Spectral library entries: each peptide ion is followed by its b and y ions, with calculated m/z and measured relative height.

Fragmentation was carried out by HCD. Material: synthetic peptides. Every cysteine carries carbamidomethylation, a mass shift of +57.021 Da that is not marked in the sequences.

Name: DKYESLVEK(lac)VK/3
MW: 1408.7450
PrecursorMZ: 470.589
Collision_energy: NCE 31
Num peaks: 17
147.113 438 y1
204.100 7 b3²⁺
244.129 152 b2
246.181 250 y2
337.708 85 y5²⁺
407.193 155 b3
437.766 10 y7²⁺
446.297 300 y3
536.235 135 b4
575.340 999 y4
623.267 449 b5
674.408 570 y5
736.351 297 b6
787.492 35 y6
835.420 27 b7
874.524 8 y7
1164.578 3 b9

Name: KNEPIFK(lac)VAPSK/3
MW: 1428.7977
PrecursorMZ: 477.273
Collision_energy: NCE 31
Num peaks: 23
147.113 454 y1
234.145 217 y2
251.155 132 y5²⁺
331.198 999 y3
351.213 81 y6²⁺
372.188 384 b3
402.235 733 y4
424.747 181 y7²⁺
465.258 142 b7²⁺
469.241 343 b4
501.303 679 y5
514.792 33 b8²⁺
529.816 77 y9²⁺
550.311 34 b9²⁺
582.325 445 b5
642.353 23 b11²⁺
701.419 304 y6
729.393 175 b6
848.488 295 y7
929.509 125 b7
961.572 30 y8
1028.578 6 b8
1058.625 13 y9

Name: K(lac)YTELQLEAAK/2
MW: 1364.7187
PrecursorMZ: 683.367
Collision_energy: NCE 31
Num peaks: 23
147.113 209 y1
218.150 493 y2
289.187 272 y3
354.184 34 b5²⁺
364.187 253 b2
418.230 229 y4
451.253 3 y8²⁺
465.234 324 b3
474.755 12 b7²⁺
501.777 8 y9²⁺
531.314 142 y5
539.277 2 b8²⁺
594.277 61 b4
659.372 193 y6
707.361 63 b5
772.456 270 y7
835.420 30 b6
901.499 248 y8
948.504 54 b7
1002.547 999 y9
1148.583 36 b9
1165.610 214 y10
1219.620 3 b10

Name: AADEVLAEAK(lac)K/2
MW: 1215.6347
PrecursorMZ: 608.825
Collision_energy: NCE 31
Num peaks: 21
143.081 335 b2
147.113 369 y1
258.108 381 b3
347.229 222 y2
366.219 19 y6²⁺
387.151 392 b4
415.753 16 y7²⁺
418.266 228 y3
486.219 176 b5
537.787 12 y9²⁺
547.309 231 y4
573.306 35 y10²⁺
599.304 64 b6
618.346 515 y5
731.430 999 y6
799.383 5 b8
830.498 229 y7
959.541 108 y8
1070.536 11 b10
1074.568 213 y9
1145.605 9 y10

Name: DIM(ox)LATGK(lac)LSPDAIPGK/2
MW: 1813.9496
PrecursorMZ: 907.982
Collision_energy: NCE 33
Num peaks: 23
147.113 119 y1
204.134 134 y2
229.118 76 b2
301.187 999 y3
376.154 409 b3
414.271 73 y4
485.308 31 y5
489.238 117 b4
560.275 82 b5
600.335 8 y6
661.323 41 b6
697.388 109 y7
718.344 14 b7
784.420 96 y8
897.504 62 y9
918.460 56 b8
1031.544 23 b9
1097.620 23 y10
1118.576 14 b10
1154.642 95 y11
1255.689 113 y12
1326.726 59 y13
1439.810 29 y14

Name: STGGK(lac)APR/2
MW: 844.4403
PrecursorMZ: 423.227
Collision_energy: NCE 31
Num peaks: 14
175.119 67 y1
189.087 271 b2
246.108 2 b3
272.172 188 y2
300.677 46 y5²⁺
303.130 8 b4
329.188 70 y6²⁺
343.209 239 y3
379.711 89 y7²⁺
503.246 8 b5
543.325 79 y4
600.346 165 y5
657.368 999 y6
758.416 24 y7

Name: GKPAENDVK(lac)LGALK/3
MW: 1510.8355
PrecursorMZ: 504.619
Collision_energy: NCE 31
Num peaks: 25
147.113 612 y1
186.124 539 b2
251.173 110 y5²⁺
260.197 499 y2
283.176 7 b3
331.234 95 y3
356.667 77 b7²⁺
388.255 703 y4
400.766 122 y7²⁺
501.340 730 y5
506.259 87 b9²⁺
515.301 188 y9²⁺
591.312 6 b11²⁺
597.299 111 b6
615.340 22 y11²⁺
663.867 83 y12²⁺
683.372 22 b13²⁺
701.456 999 y6
712.326 469 b7
800.524 59 y7
811.394 149 b8
915.551 22 y8
1011.511 53 b9
1029.594 20 y9
1158.636 11 y10

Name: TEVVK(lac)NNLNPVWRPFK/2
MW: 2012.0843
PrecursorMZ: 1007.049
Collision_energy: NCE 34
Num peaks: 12
147.113 234 y1
231.098 946 b2
330.166 859 b3
429.234 232 b4
547.335 362 y4
733.414 193 y5
929.536 999 y7
1043.578 327 y8
1156.663 265 y9
1270.705 298 y10
1384.748 598 y11
1584.865 375 y12

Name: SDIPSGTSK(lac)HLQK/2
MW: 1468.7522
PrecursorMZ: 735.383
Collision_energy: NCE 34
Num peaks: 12
147.113 637 y1
203.066 962 b2
275.171 657 y2
316.150 240 b3
388.255 306 y3
457.259 344 y7²⁺
525.314 609 y4
529.285 279 y9²⁺
577.812 905 y10²⁺
970.532 481 y8
1057.564 946 y9
1154.616 999 y10